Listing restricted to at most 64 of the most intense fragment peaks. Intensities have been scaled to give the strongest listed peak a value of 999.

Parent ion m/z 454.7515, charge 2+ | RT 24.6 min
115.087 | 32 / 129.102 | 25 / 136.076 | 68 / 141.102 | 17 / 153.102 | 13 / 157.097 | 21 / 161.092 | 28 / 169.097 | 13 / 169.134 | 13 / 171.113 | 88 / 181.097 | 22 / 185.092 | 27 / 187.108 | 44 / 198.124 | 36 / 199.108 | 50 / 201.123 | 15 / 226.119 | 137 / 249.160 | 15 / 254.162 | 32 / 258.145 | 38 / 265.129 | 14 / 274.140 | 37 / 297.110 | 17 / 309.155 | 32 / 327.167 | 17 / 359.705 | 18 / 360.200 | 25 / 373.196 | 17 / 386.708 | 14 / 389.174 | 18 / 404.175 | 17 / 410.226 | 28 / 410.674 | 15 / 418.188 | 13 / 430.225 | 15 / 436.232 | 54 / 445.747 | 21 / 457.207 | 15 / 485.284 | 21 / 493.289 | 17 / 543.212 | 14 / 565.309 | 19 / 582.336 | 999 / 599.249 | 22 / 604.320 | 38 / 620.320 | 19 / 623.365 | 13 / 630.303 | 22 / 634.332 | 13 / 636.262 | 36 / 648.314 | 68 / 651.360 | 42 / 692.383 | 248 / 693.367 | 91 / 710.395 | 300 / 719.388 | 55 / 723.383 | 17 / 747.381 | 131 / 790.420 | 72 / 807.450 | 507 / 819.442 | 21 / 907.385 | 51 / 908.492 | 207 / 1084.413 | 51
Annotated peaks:
y2	161.092
y3	258.145
y5	485.284
y6	582.336
y7	710.395
y8	807.450
b2	199.108
b3	327.167
b6	651.360
b8	819.442
b8²⁺	410.226
y6-NH3	565.309
y7-NH3	693.367
y8-NH3	790.420
b2-H2O	181.097
b3-H2O	309.155
b6-NH3	634.332
a2	171.113
a6	623.365
precursor-H2O²⁺	445.747
precursor	908.492
internal-AP-CO	141.102
internal-AP	169.097
internal-PQ-CO	198.124
internal-PQ	226.119
internal-PR	254.162
internal-PRAPA	493.289
Sequence: TPQPRAPAA, secure, 99%
Calculated mass: 907.4876 Da
Error: +1.0 ppm
Share of listed intensity explained: 68%
Cleavages seen: 7 of 8
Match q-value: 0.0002
Source protein: Proline-rich nuclear receptor coactivator 1 (PNRC1, Q12796)
Protein positions: 69-77
Organism: Homo sapiens
Residues the ladder does not order: R5-A6

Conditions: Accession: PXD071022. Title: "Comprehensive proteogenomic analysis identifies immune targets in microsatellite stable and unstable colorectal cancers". The sample comes from Homo sapiens. Conditions of this sample: material: primary tumor tissue (large intestine); clinical group: mucinous adenocarcinoma; extract: HLA class I peptides (W6/32 immunoprecipitation). The experiment did not involve protease digestion of the sample. MS instrument: Orbitrap Ascend.